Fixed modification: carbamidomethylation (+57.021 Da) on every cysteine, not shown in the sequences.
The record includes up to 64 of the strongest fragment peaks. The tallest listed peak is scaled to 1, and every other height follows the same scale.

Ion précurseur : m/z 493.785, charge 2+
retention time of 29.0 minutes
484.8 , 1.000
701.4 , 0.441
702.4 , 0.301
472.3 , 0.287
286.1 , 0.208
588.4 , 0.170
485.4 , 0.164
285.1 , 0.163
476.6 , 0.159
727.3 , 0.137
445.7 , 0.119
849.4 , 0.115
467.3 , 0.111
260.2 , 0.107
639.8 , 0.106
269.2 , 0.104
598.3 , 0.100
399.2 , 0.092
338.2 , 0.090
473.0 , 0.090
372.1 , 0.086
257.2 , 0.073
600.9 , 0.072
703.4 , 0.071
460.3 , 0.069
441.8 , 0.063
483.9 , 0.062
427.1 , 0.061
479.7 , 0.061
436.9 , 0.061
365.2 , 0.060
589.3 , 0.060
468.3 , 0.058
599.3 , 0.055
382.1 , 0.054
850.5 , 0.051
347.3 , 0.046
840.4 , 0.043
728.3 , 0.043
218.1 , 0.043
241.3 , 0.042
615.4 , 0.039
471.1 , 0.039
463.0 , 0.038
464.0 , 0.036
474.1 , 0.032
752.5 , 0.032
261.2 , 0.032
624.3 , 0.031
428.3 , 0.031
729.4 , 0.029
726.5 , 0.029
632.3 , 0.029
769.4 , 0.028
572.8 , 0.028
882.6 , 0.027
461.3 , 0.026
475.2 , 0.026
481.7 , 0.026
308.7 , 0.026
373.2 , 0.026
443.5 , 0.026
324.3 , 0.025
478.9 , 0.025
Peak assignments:
| m/z | ion |
|---|---|
| 218.1 | y2 |
| 269.2 | b2-NH3 |
| 286.1 | b2 |
| 347.3 | y3 |
| 399.2 | b3 |
| 460.3 | y4 |
| 461.3 | y4+i |
| 484.8 | parent-H2O^2 |
| 588.4 | y5 |
| 589.3 | y5+i |
| 701.4 | y6 |
| 769.4 | b6 |
| 840.4 | b7 |
Proposed peptides:
#1 NK[+43.0058]IQLEAK - 75%
#2 [+43.0058]-NKIQLEAK - 15%
The site of the modification is ambiguous.
Precursor neutral mass: 985.555 Da

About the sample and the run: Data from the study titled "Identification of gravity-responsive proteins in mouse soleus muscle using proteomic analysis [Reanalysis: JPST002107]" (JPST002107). This one is from Mus musculus. Soleus muscle proteins, apparently split into soluble and insoluble fractions, tryptic digestion, LC-MS/MS data-dependent acquisition on LTQ Orbitrap Elite; Mascot search against UniProt, 1% FDR; label-free quantification in Progenesis. The protein sample was treated with trypsin for digestion. The mass spectrometer used was LTQ Orbitrap Elite, with CID as the fragmentation method. Fragments were measured at unit resolution, so match them within 0.5 m/z.